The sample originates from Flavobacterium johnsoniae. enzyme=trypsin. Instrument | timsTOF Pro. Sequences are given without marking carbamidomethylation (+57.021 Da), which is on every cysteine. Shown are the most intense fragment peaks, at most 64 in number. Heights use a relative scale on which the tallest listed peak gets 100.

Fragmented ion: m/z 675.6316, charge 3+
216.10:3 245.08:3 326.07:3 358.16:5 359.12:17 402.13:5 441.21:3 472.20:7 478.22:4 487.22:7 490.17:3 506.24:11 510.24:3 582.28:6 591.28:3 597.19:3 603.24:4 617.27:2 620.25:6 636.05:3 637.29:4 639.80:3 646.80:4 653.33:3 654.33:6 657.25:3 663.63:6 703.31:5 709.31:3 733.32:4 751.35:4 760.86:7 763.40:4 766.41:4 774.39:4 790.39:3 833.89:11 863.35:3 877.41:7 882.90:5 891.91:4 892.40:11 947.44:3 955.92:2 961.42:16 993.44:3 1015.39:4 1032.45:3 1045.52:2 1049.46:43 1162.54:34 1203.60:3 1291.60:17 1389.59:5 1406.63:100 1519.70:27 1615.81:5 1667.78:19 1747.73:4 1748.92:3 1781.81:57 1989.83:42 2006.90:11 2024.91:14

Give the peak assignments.
653.33 y6 | 790.39 y7 +H | 877.41 y8 +S | 1049.46 y10 +GD | 1162.54 y11 +I | 1291.60 y12 +E | 1406.63 y13 +D | 1519.70 y14 +L | 833.89 y15 2+ +F | 1781.81 y16 +D | 955.92 y17 2+ +E | 359.12 b3 +NED | 863.35 b7 | 1032.45 y10-NH3 | 637.29 y12-H2O 2+ | 1389.59 y13-NH3 | 751.35 y14-H2O 2+ | 882.90 y16-NH3 2+ | 216.10 a2 | 358.16 int. LDE

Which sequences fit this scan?
NEDFLDEIGDSHFSSNAK - 99%

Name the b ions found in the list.
b3 and b7.

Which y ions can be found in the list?
y6, y7, y8, y10, y11, y12, y13, y14, y15, y16 and y17.